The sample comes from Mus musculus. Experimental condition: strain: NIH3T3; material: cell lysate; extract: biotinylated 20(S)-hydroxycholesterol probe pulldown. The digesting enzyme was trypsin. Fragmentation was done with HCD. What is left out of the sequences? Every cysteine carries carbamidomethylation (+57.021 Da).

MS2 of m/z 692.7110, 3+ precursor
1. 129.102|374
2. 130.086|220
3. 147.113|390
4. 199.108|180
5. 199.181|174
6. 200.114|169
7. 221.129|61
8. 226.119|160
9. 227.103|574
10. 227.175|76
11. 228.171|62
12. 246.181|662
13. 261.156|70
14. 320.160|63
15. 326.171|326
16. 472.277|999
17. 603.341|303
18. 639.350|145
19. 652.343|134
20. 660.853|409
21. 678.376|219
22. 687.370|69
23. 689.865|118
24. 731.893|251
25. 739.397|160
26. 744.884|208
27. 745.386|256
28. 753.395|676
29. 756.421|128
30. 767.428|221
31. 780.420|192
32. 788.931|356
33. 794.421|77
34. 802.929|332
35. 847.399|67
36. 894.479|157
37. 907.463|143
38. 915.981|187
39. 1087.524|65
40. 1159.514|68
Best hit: [+43.0058]-RPLRPQVVTDDGQVPEVK (0.35)
Ion assignments: 129.102: y1-H2O, 130.086: y1-NH3, 147.113: y1, 199.108: int(PE-CO), 200.114: b1, 226.119: int(PQ), 227.103: int(PE), 228.171: y2-H2O, 246.181: y2, 326.171: int(VPE), 472.277: y4, 603.341: b10^2, 652.343: b11-NH3^2, 660.853: b11^2, 739.397: y7-NH3, 744.884: b13-NH3^2, 745.386: b13-NH3^2 M+1, 753.395: b13^2, 756.421: y7, 794.421: b14-NH3^2, 802.929: b14^2, 907.463: b16-NH3^2, 915.981: b16^2, 1087.524: y10